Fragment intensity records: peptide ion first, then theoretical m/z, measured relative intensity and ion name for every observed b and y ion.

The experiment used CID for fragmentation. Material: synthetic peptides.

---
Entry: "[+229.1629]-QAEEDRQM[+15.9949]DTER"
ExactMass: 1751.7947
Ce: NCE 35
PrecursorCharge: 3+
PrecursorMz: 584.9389
x: [175.119,405.209,476.219,479.743,520.236,533.733,558.308,598.254,674.804,687.351,789.849,802.378]
y: [8,58,33,8,8,75,42,17,100,58,67,25]
label: ["y1","y3","y7²⁺","b6²⁺","y4","y8²⁺","b3","y9²⁺","b9²⁺","b4","b11²⁺","b5"]

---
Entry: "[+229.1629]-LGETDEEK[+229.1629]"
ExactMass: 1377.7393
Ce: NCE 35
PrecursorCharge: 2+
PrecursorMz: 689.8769
x: [343.254,375.198,376.276,400.276,490.243,505.318,518.753,529.318,630.366,634.361,745.393,749.388,850.436,874.436,979.478,1003.478,1036.500]
y: [27,3,46,11,6,28,3,40,12,96,100,15,45,28,9,41,58]
label: ["b1","y4²⁺","y1","b2","y6²⁺","y2","y7²⁺","b3","b4","y3","b5","y4","y5","b6","y6","b7","y7"]

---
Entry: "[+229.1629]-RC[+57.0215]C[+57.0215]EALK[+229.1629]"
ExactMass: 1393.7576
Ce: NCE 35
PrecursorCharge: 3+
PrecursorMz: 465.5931
x: [188.642,193.639,245.184,273.655,280.702,345.223,353.670,376.276,386.271,418.191,425.239,453.710,489.360,505.254,510.252,546.302,560.397,689.440,706.333,835.375,849.470,906.412,1009.501,1019.496]
y: [1,3,7,12,2,7,8,100,9,74,10,35,75,5,26,10,78,32,2,3,5,4,1,4]
label: ["y1²⁺","b1²⁺","y2²⁺","b2²⁺","y3²⁺","y4²⁺","b3²⁺","y1","b1","b4²⁺","y5²⁺","b5²⁺","y2","y6²⁺","b6²⁺","b2","y3","y4","b3","b4","y5","b5","y6","b6"]

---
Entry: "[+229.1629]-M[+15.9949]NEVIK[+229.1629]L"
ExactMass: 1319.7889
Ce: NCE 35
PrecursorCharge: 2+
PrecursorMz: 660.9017
x: [377.206,415.781,472.803,489.360,491.249,595.354,602.444,620.291,701.512,719.360,830.555,832.444,944.598]
y: [13,1,2,52,8,99,42,100,52,16,12,19,35]
label: ["b1","y5²⁺","y6²⁺","y2","b2","b6²⁺","y3","b3","y4","b4","y5","b5","y6"]